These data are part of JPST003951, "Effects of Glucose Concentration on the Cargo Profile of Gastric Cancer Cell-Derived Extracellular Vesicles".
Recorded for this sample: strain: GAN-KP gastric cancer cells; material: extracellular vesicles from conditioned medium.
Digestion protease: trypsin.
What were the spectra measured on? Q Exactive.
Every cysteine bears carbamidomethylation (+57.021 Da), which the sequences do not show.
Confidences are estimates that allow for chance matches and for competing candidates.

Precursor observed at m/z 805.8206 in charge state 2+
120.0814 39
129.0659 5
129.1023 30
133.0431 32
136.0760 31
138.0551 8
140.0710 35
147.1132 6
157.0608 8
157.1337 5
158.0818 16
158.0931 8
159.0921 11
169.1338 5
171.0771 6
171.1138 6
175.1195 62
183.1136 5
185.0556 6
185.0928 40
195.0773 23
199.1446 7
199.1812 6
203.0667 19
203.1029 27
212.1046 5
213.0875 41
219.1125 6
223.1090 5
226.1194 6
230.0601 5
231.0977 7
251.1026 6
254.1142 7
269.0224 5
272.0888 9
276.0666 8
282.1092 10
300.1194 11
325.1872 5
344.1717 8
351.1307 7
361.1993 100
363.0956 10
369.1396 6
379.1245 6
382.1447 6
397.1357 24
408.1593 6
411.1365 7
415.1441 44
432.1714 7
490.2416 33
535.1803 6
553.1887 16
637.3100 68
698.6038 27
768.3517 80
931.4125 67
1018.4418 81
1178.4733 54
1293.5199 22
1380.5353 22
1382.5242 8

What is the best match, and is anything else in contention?
ETSDCSYMFEWR
Conf.: confident

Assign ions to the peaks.
- y1 +R, 175.1195
- y2 +W, 361.1993
- y3 +E, 490.2416
- y4 +F, 637.3100
- y5 +M, 768.3517
- y6 +Y, 931.4125
- y7 +S, 1018.4418
- y8 +C, 1178.4733
- y10 +SD, 1380.5353
- b2 +ET, 231.0977
- y1-NH3, 158.0931
- y2-NH3, 344.1717
- b2-H2O, 213.0875
- b3-H2O, 300.1194
- b4-H2O, 415.1441
- a2, 203.1029
- int SD-H2O, 185.0556
- int SD, 203.0667
- int SY-CO, 223.1090
- int SY, 251.1026
- int DC, 276.0666
- int SDC, 363.0956
- int SYM, 382.1447
- int MFE, 408.1593
- int CSY, 411.1365
- imm F, 120.0814
- imm C(cam), 133.0431
- imm Y, 136.0760
- imm W, 159.0921

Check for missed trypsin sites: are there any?
None present.

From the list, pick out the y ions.
y1, y2, y3, y4, y5, y6, y7, y8 and y10.

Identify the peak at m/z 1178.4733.
m/z 1178.4733, ion y8, the last 8 residues (CSYMFEWR), charge 1+.

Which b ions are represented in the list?
b2.